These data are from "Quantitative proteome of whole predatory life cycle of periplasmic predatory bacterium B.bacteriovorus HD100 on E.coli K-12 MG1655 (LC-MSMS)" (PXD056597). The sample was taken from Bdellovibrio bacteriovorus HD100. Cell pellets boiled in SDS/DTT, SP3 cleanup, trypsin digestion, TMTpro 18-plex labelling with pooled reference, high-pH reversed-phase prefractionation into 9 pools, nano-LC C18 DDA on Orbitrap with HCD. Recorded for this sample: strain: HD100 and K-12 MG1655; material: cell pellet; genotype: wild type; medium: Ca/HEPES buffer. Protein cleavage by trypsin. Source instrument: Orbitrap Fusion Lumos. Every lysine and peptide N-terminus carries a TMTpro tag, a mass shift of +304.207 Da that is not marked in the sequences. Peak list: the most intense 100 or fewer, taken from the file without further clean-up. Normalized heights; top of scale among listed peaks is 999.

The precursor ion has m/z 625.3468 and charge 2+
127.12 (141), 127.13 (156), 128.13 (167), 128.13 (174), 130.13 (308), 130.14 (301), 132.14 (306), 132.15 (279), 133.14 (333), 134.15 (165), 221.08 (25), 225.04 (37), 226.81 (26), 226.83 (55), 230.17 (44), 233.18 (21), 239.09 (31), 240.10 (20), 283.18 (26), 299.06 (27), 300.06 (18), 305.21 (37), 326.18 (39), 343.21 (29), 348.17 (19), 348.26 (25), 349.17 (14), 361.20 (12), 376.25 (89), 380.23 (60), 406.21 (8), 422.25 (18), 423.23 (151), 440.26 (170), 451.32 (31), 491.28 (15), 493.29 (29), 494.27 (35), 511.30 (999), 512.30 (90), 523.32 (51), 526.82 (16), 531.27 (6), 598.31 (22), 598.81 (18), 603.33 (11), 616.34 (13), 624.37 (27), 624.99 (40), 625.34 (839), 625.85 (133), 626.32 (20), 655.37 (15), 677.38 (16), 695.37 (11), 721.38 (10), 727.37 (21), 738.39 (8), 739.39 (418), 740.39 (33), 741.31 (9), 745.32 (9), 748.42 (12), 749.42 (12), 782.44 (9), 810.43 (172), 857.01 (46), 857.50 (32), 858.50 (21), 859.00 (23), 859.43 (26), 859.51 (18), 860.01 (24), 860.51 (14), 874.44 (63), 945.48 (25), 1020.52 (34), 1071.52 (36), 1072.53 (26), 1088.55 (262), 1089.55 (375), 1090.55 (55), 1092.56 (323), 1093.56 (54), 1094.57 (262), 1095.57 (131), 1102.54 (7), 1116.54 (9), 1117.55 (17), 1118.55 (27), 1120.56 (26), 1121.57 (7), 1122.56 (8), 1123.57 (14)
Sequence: AFTDAPPAR
Posterior probability: 0.99
Alternative assignments: -
Modified residues: only the fixed ones; Formula: C50[13C]7H89N13[15N]2O16; Calculated monoisotopic mass: 1248.6787 Da; Bond coverage: 5 of 8; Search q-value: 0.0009; From protein: Putative translation initiation inhibitor (tdcF, Q6MM76); Protein positions: 95-103; Taxon: Bdellovibrio bacteriovorus; Order not shown by the fragments: T3-D4, P7-R9
Fragment annotation: y3+ at 343.21 | y4+ at 440.26 | y5+ at 511.30 | y7+ at 727.37 | y8+ at 874.44 | b1+ at 376.25 | b2+ at 523.32 | b4+ at 739.39 | b5+ at 810.43 | y3-NH3+ at 326.18 | y4-H2O+ at 422.25 | y4-NH3+ at 423.23 | y5-NH3+ at 494.27 | b4-H2O+ at 721.38 | a1+ at 348.26 | a5+ at 782.44 | parent-H2O++ at 616.34 | parent++ at 625.34 | whole tag at 305.21 | reporter at 127.12 | reporter at 127.13 | reporter at 128.13 | reporter at 128.13 | reporter at 130.13 | reporter at 130.14 | reporter at 132.14 | reporter at 132.15 | reporter at 133.14 | reporter at 134.15 | y5+ M+1 at 512.30 | parent++ M+1 at 625.85 | b4+ M+1 at 740.39